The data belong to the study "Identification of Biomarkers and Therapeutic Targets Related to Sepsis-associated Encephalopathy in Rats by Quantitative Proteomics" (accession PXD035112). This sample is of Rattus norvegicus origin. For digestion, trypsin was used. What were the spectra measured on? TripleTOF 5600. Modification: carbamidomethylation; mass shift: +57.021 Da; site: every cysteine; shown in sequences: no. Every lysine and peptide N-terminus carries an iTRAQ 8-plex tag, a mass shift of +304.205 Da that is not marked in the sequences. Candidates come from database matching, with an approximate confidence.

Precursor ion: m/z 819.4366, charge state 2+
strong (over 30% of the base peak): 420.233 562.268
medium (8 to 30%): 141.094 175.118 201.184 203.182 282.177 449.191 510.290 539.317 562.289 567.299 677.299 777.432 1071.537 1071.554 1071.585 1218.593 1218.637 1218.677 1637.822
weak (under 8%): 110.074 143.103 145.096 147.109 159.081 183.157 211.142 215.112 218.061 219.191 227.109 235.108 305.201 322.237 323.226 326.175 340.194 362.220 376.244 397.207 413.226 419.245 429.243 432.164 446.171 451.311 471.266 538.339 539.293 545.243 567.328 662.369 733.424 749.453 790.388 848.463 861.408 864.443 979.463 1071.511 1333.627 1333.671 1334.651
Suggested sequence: DFPLALDIGCGR [high, 99%]
Modifications: only the fixed ones
Elemental formula: C65[13C]7H116N19[15N]O21S
Explained intensity: 46%
Backbone bonds with an ion: 8 of 11
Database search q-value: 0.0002
Source protein: Arginine-hydroxylase NDUFAF5, mitochondrial (Ndufaf5, B2GV71)
Residues: 89-100
Organism: Rattus norvegicus
Observed mass: 1636.859 Da
Order not shown by the fragments: P3-L4, G9-G11
Annotated peaks:
mz,ion
175.118,y1+
449.191,y4+
562.268,y5+
677.299,y6+
790.388,y7+
861.408,y8+
1071.554,y10+
1218.637,y11+
420.233,b1+
567.299,b2+
777.432,b4+
848.463,b5+
215.112,y2-NH3+
432.164,y4-NH3+
545.243,y5-NH3+
539.317,a2+
211.142,int(PL)
429.243,int(FPLA)
446.171,int(DIGC)
510.290,int(PLALD)